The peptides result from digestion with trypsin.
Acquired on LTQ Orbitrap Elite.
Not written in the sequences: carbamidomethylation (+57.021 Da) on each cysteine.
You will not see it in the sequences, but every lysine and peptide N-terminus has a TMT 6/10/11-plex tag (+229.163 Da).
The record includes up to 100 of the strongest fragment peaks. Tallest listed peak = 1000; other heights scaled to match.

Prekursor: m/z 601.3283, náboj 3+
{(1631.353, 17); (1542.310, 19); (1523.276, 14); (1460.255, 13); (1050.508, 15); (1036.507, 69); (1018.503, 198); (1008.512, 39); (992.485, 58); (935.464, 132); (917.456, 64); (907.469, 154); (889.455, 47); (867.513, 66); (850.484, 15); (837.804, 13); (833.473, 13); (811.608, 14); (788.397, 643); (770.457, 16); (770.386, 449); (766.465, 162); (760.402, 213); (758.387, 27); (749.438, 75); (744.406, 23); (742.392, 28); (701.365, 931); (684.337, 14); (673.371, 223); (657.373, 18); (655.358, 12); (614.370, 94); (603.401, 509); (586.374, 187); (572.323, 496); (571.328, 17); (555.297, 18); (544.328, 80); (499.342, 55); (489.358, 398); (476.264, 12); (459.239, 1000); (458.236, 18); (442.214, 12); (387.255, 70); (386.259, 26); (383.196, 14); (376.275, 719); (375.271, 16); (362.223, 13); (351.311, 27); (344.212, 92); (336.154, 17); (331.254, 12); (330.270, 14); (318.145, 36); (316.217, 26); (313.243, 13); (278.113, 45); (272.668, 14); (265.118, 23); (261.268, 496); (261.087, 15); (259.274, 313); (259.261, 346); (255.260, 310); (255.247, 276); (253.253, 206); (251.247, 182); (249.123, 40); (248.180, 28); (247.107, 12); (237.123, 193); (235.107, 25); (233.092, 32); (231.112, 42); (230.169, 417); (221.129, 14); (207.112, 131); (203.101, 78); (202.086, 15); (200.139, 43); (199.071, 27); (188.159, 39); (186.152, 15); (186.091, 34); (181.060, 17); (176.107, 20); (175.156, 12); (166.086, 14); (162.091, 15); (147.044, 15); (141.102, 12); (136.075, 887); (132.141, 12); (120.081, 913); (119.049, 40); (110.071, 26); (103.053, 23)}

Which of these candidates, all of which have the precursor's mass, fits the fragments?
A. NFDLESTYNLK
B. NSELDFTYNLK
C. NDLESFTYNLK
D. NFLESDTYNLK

C: NDLESFTYNLK. Number of matched b and y ions: 8 for A, 10 for B, 12 for C and 8 for D.

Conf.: near certain
Interpreted peaks: Imm-F = 120.08 | Imm-Y = 136.08 | internal-SF-CO = 207.11 | internal-FT-CO = 221.13 | intact tag = 230.17 | internal-FT-H2O = 231.11 | internal-SF = 235.11 | internal-TY-CO = 237.12 | internal-TY-H2O = 247.11 | internal-FT = 249.12 | internal-TY = 265.12 | internal-YN = 278.11 | a1 = 316.22 | internal-SFT-H2O = 318.15 | internal-SFT = 336.15 | b1 = 344.21 | y1 = 376.28 | b2-NH3 = 442.21 | b2 = 459.24 | y2 = 489.36 | a3 = 544.33 | b3-NH3 = 555.30 | b3 = 572.32 | y3-NH3 = 586.37 | y3 = 603.40 | a4 = 673.37 | b4-NH3 = 684.34 | b4 = 701.37 | y4-NH3 = 749.44 | a5 = 760.40 | y4 = 766.47 | b5-H2O = 770.39 | b5 = 788.40 | y5-NH3 = 850.48 | y5 = 867.51 | a6 = 907.47 | b6-H2O = 917.46 | b6 = 935.46 | a7 = 1008.51 | b7-H2O = 1018.50 | b7 = 1036.51